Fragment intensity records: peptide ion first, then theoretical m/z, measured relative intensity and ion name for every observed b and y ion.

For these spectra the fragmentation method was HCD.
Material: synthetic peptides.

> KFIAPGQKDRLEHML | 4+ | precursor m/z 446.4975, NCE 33
132.102 92 y1+
263.142 36 y2+
276.171 10 b2+
381.221 5 b10+++
389.255 36 b3+
400.201 15 y3+
441.899 62 y11+++
457.232 5 y7++
460.292 51 b4+
465.578 13 y12+++
493.277 18 b9++
503.273 8 y13+++
507.616 18 b13+++
521.279 23 y8++
529.244 5 y4+
551.296 21 b14+++
552.296 8 y14+++
585.308 10 y9++
613.819 46 y10++
662.346 100 y11++
692.391 10 b12++
697.864 62 y12++
754.406 5 y13++
760.920 13 b13++
798.429 5 y6+
913.456 5 y7+

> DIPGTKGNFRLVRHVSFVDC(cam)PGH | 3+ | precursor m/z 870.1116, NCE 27
156.077 100 y1+
310.151 57 y3+
470.182 57 y4+
1070.077 71 b19++
1113.571 29 y19++
1142.082 14 y20++
1190.608 57 y21++
1227.129 43 b22++

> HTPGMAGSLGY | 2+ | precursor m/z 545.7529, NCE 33
182.081 100 y1+
239.103 90 y2+
298.136 10 b6++
326.647 7 b7++
352.187 8 y3+
370.163 9 b8++
393.188 5 b4+
455.216 1 b10++
496.240 3 y5+
524.229 28 b5+
567.277 4 y6+
595.266 14 b6+
652.287 24 b7+
739.319 65 b8+
852.403 25 b9+
909.425 23 b10+

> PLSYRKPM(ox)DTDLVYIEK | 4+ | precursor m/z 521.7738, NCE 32
147.113 17 y1+
211.144 15 b2+
276.155 38 y2+
276.655 12 y4++
298.176 6 b3+
326.189 3 y5++
389.239 30 y3+
440.880 18 b11+++
461.239 5 b4+
478.575 2 b12+++
495.266 2 b8++
552.303 100 y4+
552.779 4 b9++
603.303 5 b10++
617.341 4 b5+
625.317 3 y15+++
651.371 21 y5+
660.816 84 b11++
663.012 3 y16+++
717.358 59 b12++
745.436 3 b6+
764.455 3 y6+
766.893 10 b13++
879.482 2 y7+

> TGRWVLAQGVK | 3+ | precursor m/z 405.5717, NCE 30
147.113 24 y1+
246.181 8 y2+
251.132 5 b4++
300.666 5 b5++
303.203 40 y3+
308.195 3 y6++
315.178 24 b3+
431.261 23 y4+
485.267 5 b9++
501.257 28 b4+
502.298 100 y5+
528.819 3 y9++
557.330 27 y10++
600.325 79 b5+
615.382 59 y6+
713.409 21 b6+
784.446 6 b7+

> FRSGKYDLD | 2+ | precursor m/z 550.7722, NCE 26
134.045 4 y1+
247.129 19 y2+
304.177 7 b2+
370.198 4 b6++
427.711 67 b7++
448.230 3 b4+
484.253 100 b8++
525.219 2 y4+
576.325 16 b5+
739.389 19 b6+
797.368 7 y7+
854.416 34 b7+